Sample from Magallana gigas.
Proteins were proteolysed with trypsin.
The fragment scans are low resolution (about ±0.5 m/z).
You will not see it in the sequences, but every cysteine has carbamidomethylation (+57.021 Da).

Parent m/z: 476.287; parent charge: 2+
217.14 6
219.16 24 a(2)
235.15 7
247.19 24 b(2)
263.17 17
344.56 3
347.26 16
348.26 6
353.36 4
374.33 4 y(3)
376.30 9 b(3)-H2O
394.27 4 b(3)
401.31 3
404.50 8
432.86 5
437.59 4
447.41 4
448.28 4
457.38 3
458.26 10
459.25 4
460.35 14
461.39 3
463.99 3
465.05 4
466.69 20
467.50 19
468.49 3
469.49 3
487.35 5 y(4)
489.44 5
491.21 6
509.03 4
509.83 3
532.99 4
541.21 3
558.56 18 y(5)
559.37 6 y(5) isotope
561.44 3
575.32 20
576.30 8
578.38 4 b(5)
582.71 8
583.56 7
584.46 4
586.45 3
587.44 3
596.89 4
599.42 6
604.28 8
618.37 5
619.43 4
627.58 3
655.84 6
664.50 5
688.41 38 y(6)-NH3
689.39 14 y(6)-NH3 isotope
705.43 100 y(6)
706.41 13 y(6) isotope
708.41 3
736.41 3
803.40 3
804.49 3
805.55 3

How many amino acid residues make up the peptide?
It has 8 residues.

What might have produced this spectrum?
FVFAIVQK [0.98]

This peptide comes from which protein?
PAT complex subunit CCDC47 (A0A8W8MBA8), residues 290 to 297 (not unique: other genes encoding it, 3).

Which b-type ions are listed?
b2, b3 and b5.

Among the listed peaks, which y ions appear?
y3, y4, y5 and y6.

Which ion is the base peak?
m/z 705.43 is due to y(6), that is, the last 6 residues (FAIVQK), charge 1+.